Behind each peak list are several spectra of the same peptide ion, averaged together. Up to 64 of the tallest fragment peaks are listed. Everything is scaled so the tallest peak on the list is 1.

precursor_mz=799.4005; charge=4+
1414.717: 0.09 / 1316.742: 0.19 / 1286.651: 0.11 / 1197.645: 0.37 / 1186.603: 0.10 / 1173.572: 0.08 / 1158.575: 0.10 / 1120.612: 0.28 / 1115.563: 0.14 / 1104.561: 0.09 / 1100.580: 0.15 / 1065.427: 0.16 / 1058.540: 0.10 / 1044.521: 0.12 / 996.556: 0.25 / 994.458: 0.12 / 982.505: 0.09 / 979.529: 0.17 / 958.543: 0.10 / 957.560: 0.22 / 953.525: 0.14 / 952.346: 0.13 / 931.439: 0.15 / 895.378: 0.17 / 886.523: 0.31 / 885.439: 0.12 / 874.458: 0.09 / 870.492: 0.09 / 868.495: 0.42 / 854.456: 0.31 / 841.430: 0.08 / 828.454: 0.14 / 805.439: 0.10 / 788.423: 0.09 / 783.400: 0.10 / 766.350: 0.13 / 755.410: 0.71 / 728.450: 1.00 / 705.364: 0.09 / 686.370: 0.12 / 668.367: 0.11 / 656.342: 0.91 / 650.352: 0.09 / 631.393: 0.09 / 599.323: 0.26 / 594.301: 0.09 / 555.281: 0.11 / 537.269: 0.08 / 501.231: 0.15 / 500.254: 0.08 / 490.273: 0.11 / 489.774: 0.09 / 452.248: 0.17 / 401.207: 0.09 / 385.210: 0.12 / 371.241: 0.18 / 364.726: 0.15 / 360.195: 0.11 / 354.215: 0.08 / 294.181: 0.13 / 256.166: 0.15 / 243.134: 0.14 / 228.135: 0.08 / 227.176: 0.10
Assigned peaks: 371.241: y_3 +PVR, 631.393: y_5 +FI, 728.450: y_6 +P, 364.726: y_6(2+), 886.523: y_8 +SA, 957.560: y_9 +A, 1120.612: y_10 +Y, 1316.742: y_12 +PV, 354.215: y_3-NH3, 868.495: y_8-H2O, 650.352: y_12-NH3(2+), 931.439: b_15-NH3(2+), 360.195: PVY internal
Interpretation: MSQPITRENFDEWMIPVYASAPFIPVR
Confidence in the match: 90%
Close rivals: none
PTMs: none
Molecular formula: C147H220N36O40S2
Calculated monoisotopic mass: 3193.5729 Da
Matched intensity: 29%
Bonds covered: 7 of 26

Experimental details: Sampled organism(s): Escherichia coli. Fragment ions were generated by HCD.